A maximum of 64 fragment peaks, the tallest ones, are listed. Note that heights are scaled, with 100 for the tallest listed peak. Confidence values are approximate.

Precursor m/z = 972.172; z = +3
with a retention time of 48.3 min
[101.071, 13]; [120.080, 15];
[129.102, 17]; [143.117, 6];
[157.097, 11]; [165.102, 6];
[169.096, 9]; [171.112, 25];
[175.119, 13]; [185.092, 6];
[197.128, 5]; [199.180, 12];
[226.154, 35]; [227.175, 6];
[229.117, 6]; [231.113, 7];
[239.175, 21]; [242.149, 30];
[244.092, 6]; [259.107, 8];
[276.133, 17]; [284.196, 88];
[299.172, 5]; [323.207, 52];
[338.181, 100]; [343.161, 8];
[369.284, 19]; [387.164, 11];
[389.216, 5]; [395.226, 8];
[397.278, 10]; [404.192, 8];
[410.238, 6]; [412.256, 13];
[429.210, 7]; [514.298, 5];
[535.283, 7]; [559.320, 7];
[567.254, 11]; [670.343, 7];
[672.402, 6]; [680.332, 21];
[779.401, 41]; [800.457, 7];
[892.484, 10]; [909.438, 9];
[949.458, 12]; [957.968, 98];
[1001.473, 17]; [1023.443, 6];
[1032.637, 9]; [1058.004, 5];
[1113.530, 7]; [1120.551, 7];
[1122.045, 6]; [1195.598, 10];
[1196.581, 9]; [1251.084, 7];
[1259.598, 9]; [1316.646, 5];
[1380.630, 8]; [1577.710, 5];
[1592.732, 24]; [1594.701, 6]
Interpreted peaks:
175.119 y1
338.181 y2
567.254 y4
680.332 y5
779.401 y6
892.484 y7
1120.551 y9
1380.630 y11
1592.732 y13
909.438 y15(2+)
957.968 y16(2+)
1001.473 y17(2+)
1058.004 y18(2+)
1122.045 y19(2+)
1195.598 y20(2+)
1259.598 y21(2+)
171.112 b2
284.196 b3
397.278 b4
672.402 b6
800.457 b7
949.458 y16-NH3(2+)
1113.530 y19-NH3(2+)
1251.084 y21-NH3(2+)
143.117 a2
369.284 a4
157.097 int. SP-CO
185.092 int. SP
199.180 int. LI-CO
226.154 int. PK
227.175 int. LI
242.149 int. IQ
244.092 int. EN
276.133 int. QF
323.207 int. PPK
343.161 int. IND
389.216 int. IQF
395.226 int. LSPP
404.192 int. QFQ
410.238 int. SPPK
412.256 int. GLIQ
535.283 int. PPKPD
101.071 Imm-Q
120.080 Imm-F
Ranking: {"IGLIQFQLSPPKPDMENNIVINDYR": 0.99}
Formula: C131H208N34O39S; Theoretical neutral mass: 2913.5059 Da; Share of listed intensity explained: 84%; Neutral mass: 2913.494 Da; Residues whose order the peaks leave open: I1-G2, P11-K12, P13-D14, M15-E16, N22-D23

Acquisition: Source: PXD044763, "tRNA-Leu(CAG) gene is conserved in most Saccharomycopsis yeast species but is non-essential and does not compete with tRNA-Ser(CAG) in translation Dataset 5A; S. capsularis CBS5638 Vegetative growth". This one is from Saccharomycopsis capsularis. The study asks whether the tRNA-Leu(CAG) gene retained in Saccharomycopsis yeasts takes part in translation of CUG codons, which are normally read as serine. This dataset holds proteomics of S. capsularis strain CBS5638 grown vegetatively, with peptide fractions and a whole cell lysate analysed to check whether CUG sites are translated as Ser or Leu. Experimental condition: strain: CBS5638; material: cells; time: 3 days (vegetative growth); medium: YPD agar. Proteins were digested with trypsin. Spectra were recorded on Q Exactive using HCD fragmentation.